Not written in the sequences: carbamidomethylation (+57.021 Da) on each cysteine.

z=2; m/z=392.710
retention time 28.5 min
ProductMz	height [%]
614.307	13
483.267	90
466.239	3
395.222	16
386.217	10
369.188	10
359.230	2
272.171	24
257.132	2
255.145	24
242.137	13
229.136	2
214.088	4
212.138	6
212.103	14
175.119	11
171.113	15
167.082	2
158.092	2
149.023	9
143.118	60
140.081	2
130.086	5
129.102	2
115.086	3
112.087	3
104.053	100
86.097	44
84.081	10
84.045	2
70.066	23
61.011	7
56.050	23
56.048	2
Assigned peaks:
* 70.066 = immonium P
* 86.097 = immonium L/I
* 104.053 = immonium M
* 112.087 = immonium R-NH3
* 143.118 = a2
* 158.092 = y1-NH3
* 171.113 = b2
* 175.119 = y1
* 212.103 = int(PN)
* 242.137 = y4^2
* 255.145 = y2-NH3
* 272.171 = y2
* 369.188 = y3-NH3
* 386.217 = y3
* 466.239 = y4-NH3
* 483.267 = y4
* 614.307 = y5
Sequence: GLMPNPR
Confidence: firm
Alternative assignments: none
Chemical formula: C33H57N11O9S; Share of listed intensity explained: 82%; Observed mass: 783.405 Da; Residues the ladder does not order: G1-L2

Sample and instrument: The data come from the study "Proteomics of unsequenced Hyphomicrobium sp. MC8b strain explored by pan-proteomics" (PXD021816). The sample was sourced from Hyphomicrobium sp. MC8b. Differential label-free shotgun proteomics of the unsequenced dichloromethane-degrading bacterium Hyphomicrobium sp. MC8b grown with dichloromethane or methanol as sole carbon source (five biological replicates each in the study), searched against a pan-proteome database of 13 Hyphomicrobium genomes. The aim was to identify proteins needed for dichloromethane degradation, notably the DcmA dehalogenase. Experimental condition: strain: MC8b; material: cells; medium: mineral minimal medium; time: exponential phase; genome: PRJEB40967. Cleaved with trypsin. MS/MS acquired on Q Exactive HF.